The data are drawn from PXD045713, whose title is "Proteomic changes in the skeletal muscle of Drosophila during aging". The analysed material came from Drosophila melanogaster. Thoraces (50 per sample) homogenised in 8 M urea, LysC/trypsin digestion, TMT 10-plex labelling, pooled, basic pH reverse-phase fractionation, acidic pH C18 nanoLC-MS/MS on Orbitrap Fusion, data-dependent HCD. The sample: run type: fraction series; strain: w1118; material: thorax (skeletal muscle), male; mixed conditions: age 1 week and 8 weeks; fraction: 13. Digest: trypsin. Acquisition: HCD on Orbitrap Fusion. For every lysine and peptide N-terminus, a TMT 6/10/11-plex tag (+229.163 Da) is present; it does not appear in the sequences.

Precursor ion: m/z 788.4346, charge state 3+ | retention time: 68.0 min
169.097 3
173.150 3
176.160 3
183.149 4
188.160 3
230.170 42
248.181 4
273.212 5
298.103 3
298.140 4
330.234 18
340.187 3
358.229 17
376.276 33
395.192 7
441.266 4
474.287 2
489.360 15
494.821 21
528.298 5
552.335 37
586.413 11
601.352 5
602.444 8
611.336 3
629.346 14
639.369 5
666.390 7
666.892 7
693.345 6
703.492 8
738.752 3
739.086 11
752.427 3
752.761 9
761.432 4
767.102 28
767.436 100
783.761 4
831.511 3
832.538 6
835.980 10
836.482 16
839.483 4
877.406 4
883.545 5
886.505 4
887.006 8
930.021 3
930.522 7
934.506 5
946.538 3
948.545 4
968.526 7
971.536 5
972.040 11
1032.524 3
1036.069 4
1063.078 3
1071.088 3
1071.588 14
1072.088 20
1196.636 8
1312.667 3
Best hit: QM[Oxidation]STPIELDDRETLIK, probability 99%
Calculated monoisotopic mass: 2362.2820 Da | Mass error: +0.0 ppm | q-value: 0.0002 | Protein: T-complex protein 1 subunit delta (CCT4, Q9VK69) | Taxon: Drosophila melanogaster | Neutral mass: 2362.282 Da | Stretches of unproven order: P5-E7, L8-D9
Matched peaks: {"376.276": "y1", "489.360": "y2", "602.444": "y3", "703.492": "y4", "832.538": "y5", "494.821": "y6(2+)", "552.335": "y7(2+)", "666.390": "y9(2+)", "835.980": "y12(2+)", "886.505": "y13(2+)", "930.021": "y14(2+)", "358.229": "b1", "693.345": "b4", "1032.524": "b7", "441.266": "b2-64", "528.298": "b3-64", "629.346": "b4-64", "839.483": "b6-64", "968.526": "b7-64", "1196.636": "b9-64", "330.234": "a1", "767.102": "precursor-64(3+)", "340.187": "internal PIE", "230.170": "cleaved tag", "666.892": "y9(2+) isotope", "836.482": "y12(2+) isotope", "887.006": "y13(2+) isotope", "930.522": "y14(2+) isotope"}